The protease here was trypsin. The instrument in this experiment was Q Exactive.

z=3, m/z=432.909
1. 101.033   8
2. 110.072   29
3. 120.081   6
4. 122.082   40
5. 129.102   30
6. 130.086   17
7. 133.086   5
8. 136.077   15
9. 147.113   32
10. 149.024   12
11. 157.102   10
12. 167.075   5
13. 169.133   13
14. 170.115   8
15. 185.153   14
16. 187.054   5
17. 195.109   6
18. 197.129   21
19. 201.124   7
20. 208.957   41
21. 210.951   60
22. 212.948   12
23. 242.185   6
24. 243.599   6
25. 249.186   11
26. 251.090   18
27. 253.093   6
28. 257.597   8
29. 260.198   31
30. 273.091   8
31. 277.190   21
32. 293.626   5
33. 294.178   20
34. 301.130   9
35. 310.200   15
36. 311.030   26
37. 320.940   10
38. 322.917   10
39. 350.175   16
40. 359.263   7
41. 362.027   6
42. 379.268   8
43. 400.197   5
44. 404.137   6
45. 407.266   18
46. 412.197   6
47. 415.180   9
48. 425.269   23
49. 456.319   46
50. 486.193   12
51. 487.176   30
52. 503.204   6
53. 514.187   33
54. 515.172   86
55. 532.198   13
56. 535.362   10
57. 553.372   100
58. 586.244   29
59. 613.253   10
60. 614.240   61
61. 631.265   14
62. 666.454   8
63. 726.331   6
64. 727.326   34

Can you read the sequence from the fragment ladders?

At charge 3+, a precursor m/z of 432.909 gives a neutral mass of 1295.705 Da.

Reading the y ions from the C-terminus, with water plus a proton (19.018) as the start:
y1 147.113: +128.095 = K
y2 260.198: +113.085 = L/I
y3 359.263: +99.065 = V
y4 456.319: +97.056 = P
y5 553.372: +97.053 = P
y6 666.454: +113.082 = L/I
Gap from the last y ion to MH+: 630.26 = a gap, not read here

b series, reading in from the N-terminus, initial value a proton (1.007):
b? 532.198: +531.191 = a gap, not read here
b? 631.265: +99.067 = V

These singly charged ions give only part of the sequence: <gap 531.191>VLPPVLK. Each L may be isoleucine.

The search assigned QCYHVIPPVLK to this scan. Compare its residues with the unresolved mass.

The gap of 531.191 is QCYH, calculated 531.190.
Its calculated mass is 1295.706 Da, and the precursor gives 1295.705.

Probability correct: 99%
Labelled peaks: 110.072 [imm. H]; 129.102 [y(1)-18]; 130.086 [y(1)-17]; 136.077 [imm. Y]; 147.113 [y(1)]; 169.133 [internal PV-28]; 197.129 [internal PV]; 242.185 [y(2)-18]; 257.597 [b(4)-18^2]; 260.198 [y(2)]; 277.190 [y(5)^2]; 301.130 [internal YH]; 359.263 [y(3)]; 400.197 [internal YHV]; 404.137 [internal CYH]; 407.266 [internal VIPP]; 412.197 [b(7)-18^2]; 456.319 [y(4)]; 503.204 [internal CYHV]; 514.187 [b(4)-18]; 515.172 [b(4)-17]; 532.198 [b(4)]; 553.372 [y(5)]; 613.253 [b(5)-18]; 614.240 [b(5)-17]; 631.265 [b(5)]; 666.454 [y(6)]; 727.326 [b(6)-17]